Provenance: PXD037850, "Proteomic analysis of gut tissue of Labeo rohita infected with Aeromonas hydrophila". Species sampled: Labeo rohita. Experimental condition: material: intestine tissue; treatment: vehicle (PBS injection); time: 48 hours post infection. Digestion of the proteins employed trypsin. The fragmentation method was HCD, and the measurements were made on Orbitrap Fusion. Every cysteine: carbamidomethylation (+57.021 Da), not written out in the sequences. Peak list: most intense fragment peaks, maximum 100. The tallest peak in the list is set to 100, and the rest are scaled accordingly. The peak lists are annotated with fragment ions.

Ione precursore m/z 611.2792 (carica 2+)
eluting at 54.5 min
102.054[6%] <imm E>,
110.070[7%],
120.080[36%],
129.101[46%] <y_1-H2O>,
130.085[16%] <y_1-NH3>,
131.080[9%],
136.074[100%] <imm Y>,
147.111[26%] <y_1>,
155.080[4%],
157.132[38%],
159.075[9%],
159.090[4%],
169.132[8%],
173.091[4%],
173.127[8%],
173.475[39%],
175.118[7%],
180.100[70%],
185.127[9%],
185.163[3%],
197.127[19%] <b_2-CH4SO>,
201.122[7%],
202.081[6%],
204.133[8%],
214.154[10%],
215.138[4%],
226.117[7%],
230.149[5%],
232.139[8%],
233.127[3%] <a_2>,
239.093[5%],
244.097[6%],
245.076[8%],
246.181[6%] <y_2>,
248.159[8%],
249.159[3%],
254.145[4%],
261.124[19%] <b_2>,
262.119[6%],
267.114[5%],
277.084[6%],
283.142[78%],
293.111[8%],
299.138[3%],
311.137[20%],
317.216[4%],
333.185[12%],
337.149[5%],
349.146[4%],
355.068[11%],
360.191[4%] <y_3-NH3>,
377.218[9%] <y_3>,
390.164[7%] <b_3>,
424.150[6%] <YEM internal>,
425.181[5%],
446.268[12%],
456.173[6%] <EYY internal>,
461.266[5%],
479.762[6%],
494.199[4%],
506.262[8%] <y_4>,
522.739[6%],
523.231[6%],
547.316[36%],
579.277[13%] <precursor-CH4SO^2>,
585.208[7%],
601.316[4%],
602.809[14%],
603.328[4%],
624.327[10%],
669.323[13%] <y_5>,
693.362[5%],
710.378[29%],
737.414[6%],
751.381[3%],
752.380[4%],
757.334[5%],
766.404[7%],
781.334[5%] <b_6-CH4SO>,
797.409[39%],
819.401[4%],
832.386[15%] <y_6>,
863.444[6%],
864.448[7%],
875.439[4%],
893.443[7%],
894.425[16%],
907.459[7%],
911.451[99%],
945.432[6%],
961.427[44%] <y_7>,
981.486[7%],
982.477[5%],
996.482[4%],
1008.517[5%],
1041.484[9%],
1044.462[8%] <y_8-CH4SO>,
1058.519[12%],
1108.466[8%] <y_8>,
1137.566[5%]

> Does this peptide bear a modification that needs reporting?
Yes, the peptide bears oxidation on M2.

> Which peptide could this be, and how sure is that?
LM[Oxidation]EYYEMVK (confidence 99%)
Probable second peptide in the scan: YFNSYTITGR [z=2] - 175.118 [y_1] | 232.139 [y_2] | 311.137 [b_2] | 333.185 [y_3] | 425.181 [b_3] | 446.268 [y_4] | 547.316 [y_5] | 710.378 [y_6] | 797.409 [y_7] | 911.451 [y_8] | 1058.519 [y_9]